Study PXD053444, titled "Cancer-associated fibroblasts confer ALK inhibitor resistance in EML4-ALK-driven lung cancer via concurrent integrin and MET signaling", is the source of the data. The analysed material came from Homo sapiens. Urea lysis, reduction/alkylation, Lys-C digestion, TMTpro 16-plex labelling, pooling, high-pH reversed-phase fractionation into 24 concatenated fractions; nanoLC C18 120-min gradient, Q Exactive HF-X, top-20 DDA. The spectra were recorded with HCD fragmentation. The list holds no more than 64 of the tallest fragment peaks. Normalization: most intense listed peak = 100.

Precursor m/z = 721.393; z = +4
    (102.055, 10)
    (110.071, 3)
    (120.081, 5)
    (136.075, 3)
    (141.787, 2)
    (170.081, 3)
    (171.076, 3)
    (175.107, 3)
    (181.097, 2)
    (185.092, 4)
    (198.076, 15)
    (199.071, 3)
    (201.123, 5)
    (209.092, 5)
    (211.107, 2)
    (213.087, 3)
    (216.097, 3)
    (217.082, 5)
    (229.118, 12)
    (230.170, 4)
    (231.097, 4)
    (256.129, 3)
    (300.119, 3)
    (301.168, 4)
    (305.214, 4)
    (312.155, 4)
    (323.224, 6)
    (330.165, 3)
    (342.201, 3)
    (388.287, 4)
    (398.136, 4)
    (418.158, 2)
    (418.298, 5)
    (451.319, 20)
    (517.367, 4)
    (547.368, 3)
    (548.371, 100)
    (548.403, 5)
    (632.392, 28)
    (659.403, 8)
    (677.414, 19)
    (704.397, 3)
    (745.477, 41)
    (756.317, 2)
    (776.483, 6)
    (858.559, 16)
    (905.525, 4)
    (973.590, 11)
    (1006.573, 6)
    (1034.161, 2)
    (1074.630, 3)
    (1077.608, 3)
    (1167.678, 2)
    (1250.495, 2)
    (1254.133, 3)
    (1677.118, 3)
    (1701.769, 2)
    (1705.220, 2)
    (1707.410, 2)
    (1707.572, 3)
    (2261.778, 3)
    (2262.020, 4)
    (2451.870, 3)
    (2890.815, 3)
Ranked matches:
* [TMTpro]-IVDIIDTTGSGDVNTATEVEPK[TMTpro] - 99%
Modified residues: a TMTpro tag on the N-terminus and a TMTpro tag on K22; Molecular formula: C112[13C]14H210N26[15N]4O45; Theoretical neutral mass: 2881.5417 Da; Matched intensity: 72%; Backbone bonds with an ion: 14 of 21; Protein: Tripeptidyl-peptidase 2 (TPP2, P29144); Position in protein: 64-85; Observed mass: 2881.543 Da
Peak labels:
y1 451.319
y2 548.371
y3 677.414
y4 776.483
y5 905.525
y6 1006.573
y7 1077.608
b1 418.298
b2 517.367
b3 632.392
b4 745.477
b5 858.559
b6 973.590
b7 1074.630
y3-H2O 659.403
DT-H2O internal 199.071
DI-CO internal 201.123
TE-H2O internal 213.087
NT internal 216.097
DT internal 217.082
DI internal 229.118
TE internal 231.097
IDT-H2O internal 312.155
IDT internal 330.165
DII internal 342.201
imm(E) 102.055
cleaved tag 305.214